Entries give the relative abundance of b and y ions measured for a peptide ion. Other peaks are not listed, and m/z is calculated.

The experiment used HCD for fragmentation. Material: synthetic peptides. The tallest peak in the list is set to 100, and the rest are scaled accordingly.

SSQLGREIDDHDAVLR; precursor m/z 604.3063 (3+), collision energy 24
<peaks>
[413.214]=100 = y7++
[573.336]=33 = y5
[677.305]=33 = b12++
[698.352]=33 = y12++
[754.894]=33 = y13++
[986.490]=67 = b9
</peaks>

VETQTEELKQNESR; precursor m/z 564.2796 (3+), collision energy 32
<peaks>
[175.119]=4 = y1
[229.118]=45 = b2
[262.151]=18 = y2
[330.166]=3 = b3
[381.199]=5 = y6++
[391.194]=3 = y3
[437.741]=8 = y7++
[502.262]=5 = y8++
[505.237]=13 = y4
[566.783]=8 = y9++
[617.307]=44 = y10++
[633.295]=26 = y5
[681.336]=14 = y11++
[731.860]=100 = y12++
[761.390]=17 = y6
[796.382]=33 = y13++
[874.474]=10 = y7
[1003.517]=8 = y8
[1132.559]=6 = y9
[1233.607]=12 = y10
</peaks>

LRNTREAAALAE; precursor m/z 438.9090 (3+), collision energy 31
<peaks>
[148.060]=60 = y1
[219.098]=20 = y2
[321.196]=2 = b5++
[385.717]=3 = b6++
[421.236]=3 = b7++
[456.754]=14 = b8++
[492.273]=96 = b9++
[548.815]=100 = b10++
[584.333]=36 = b11++
[983.538]=5 = b9
</peaks>

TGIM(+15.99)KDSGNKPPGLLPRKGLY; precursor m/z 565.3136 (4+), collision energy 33
<peaks>
[159.076]=7 = b2
[182.081]=13 = y1
[272.160]=6 = b3
[367.221]=7 = y6++
[404.248]=17 = y11+++
[419.196]=4 = b4
[423.763]=3 = y7++
[446.947]=1 = y12+++
[480.282]=1 = y4
[508.816]=3 = y9++
[524.758]=2 = b10++
[532.979]=14 = y15+++
[547.291]=1 = b5
[557.343]=42 = y10++
[573.285]=3 = b11++
[605.869]=100 = y11++
[614.019]=6 = y17+++
[636.383]=2 = y5
[650.322]=4 = b13++
[655.363]=1 = b19+++
[662.318]=5 = b6
[663.031]=13 = y18+++
[669.916]=3 = y12++
[693.058]=5 = b20+++
[700.726]=3 = y19+++
[706.864]=9 = b14++
[719.733]=5 = y20+++
[733.436]=35 = y6
[755.449]=1 = y14++
[798.965]=3 = y15++
[806.371]=1 = b8
[846.520]=5 = y7
[856.478]=6 = y16++
[920.414]=3 = b9
[959.604]=1 = y8
[1016.625]=4 = y9
[1048.509]=3 = b10
[1113.678]=8 = y10
[1210.731]=3 = y11
</peaks>

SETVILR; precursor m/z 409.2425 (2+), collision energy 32
<peaks>
[175.119]=38 = y1
[217.082]=33 = b2
[250.681]=1 = y4++
[288.203]=18 = y2
[318.130]=6 = b3
[401.287]=52 = y3
[500.355]=33 = y4
[601.403]=100 = y5
[730.446]=3 = y6
</peaks>

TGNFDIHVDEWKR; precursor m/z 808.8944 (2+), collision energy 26
<peaks>
[175.119]=26 = y1
[273.119]=15 = b3
[303.214]=6 = y2
[420.188]=13 = b4
[489.293]=15 = y3
[535.215]=38 = b5
[541.791]=5 = y8++
[599.304]=6 = y9++
[618.336]=30 = y4
[648.299]=11 = b6
[672.838]=17 = y10++
[729.860]=21 = y11++
[733.363]=43 = y5
[758.371]=14 = y12++
[785.358]=23 = b7
[832.431]=34 = y6
[884.426]=24 = b8
[969.490]=100 = y7
[999.453]=18 = b9
[1082.574]=37 = y8
[1128.496]=5 = b10
[1197.601]=27 = y9
[1442.670]=10 = b12
</peaks>

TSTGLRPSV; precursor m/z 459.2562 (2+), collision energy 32
<peaks>
[118.086]=4 = y1
[189.087]=26 = b2
[205.118]=3 = y2
[302.171]=17 = y3
[365.216]=2 = y7++
[458.272]=17 = y4
[571.356]=21 = y5
[616.341]=4 = b6
[628.378]=92 = y6
[729.425]=100 = y7
[800.426]=1 = b8
[816.457]=22 = y8
</peaks>

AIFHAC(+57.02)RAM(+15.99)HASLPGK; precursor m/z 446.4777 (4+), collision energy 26
<peaks>
[147.113]=8 = y1
[151.097]=2 = y3++
[185.128]=12 = b2
[204.134]=5 = y2
[301.187]=33 = y3
[355.203]=1 = y7++
[404.524]=8 = b10+++
[414.271]=4 = y4
[428.203]=4 = b11+++
[428.721]=8 = y8++
[438.885]=5 = y12+++
[457.213]=5 = b12+++
[469.256]=1 = b4
[484.571]=37 = y13+++
[501.303]=10 = y5
[533.594]=100 = y14+++
[537.752]=3 = b9++
[571.289]=9 = y15+++
[572.340]=4 = y6
[606.282]=11 = b10++
[622.305]=4 = y11++
[641.800]=3 = b11++
[657.824]=25 = y12++
[685.316]=8 = b12++
[726.353]=1 = y13++
[741.858]=4 = b13++
</peaks>

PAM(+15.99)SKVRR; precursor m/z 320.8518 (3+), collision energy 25
<peaks>
[169.097]=7 = b2
[175.119]=7 = y1
[323.211]=10 = y5++
[393.718]=2 = b7++
[396.729]=32 = y6++
[432.248]=100 = y7++
</peaks>

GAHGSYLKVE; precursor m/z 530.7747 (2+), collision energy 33
<peaks>
[129.066]=4 = b2
[148.060]=51 = y1
[247.129]=71 = y2
[266.125]=50 = b3
[323.146]=16 = b4
[375.224]=28 = y3
[407.714]=6 = b8++
[410.178]=17 = b5
[457.248]=45 = b9++
[466.745]=52 = y8++
[488.308]=5 = y4
[502.264]=3 = y9++
[573.242]=47 = b6
[686.326]=100 = b7
[738.403]=6 = y6
[795.425]=21 = y7
[814.421]=22 = b8
</peaks>

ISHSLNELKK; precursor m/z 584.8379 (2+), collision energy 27
<peaks>
[147.113]=13 = y1
[201.123]=4 = b2
[275.208]=8 = y2
[338.182]=12 = b3
[388.292]=6 = y3
[425.214]=5 = b4
[484.780]=100 = y8++
[511.785]=2 = b9++
[517.334]=2 = y4
[528.296]=63 = y9++
[538.298]=3 = b5
[631.377]=5 = y5
[652.341]=2 = b6
[744.461]=8 = y6
[781.384]=10 = b7
[831.493]=30 = y7
[894.468]=13 = b8
[968.552]=7 = y8
[1022.563]=6 = b9
[1055.584]=3 = y9
</peaks>